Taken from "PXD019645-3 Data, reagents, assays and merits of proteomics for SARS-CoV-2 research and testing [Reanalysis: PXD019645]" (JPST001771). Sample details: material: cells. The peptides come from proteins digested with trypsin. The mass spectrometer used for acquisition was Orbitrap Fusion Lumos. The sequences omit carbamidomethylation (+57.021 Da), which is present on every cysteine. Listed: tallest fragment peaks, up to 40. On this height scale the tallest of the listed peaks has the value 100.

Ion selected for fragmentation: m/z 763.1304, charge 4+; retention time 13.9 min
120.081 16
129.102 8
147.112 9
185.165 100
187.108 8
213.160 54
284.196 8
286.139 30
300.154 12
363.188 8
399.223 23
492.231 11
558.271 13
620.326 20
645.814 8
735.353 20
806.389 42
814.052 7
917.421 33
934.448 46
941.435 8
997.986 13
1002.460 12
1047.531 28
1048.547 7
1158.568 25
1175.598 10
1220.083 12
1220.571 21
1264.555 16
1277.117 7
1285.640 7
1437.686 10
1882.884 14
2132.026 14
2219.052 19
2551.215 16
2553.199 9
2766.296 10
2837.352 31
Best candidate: VLADVLGYSHLSLEDFDQIQADKESEK, high, 99%
Formula: C134H209N33O48 | Explained intensity: 82% | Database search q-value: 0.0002
Peak annotations: y1 = 147.112; y3 = 363.188; y4 = 492.231; y5 = 620.326; y6 = 735.353; y7 = 806.389; y8 = 934.448; y9 = 1047.531; y10 = 1175.598; y11++ = 645.814; y12 = 1437.686; y16++ = 941.435; y17++ = 997.986; y18 = 2132.026; y19 = 2219.052; y21++ = 1220.083; y24 = 2766.296; y25 = 2837.352; b2 = 213.160; b3 = 284.196; b4 = 399.223; y1-H2O = 129.102; y8-NH3 = 917.421; y10-NH3 = 1158.568; a2 = 185.165; internal ADV = 286.139; internal LAD = 300.154; imm(F) = 120.081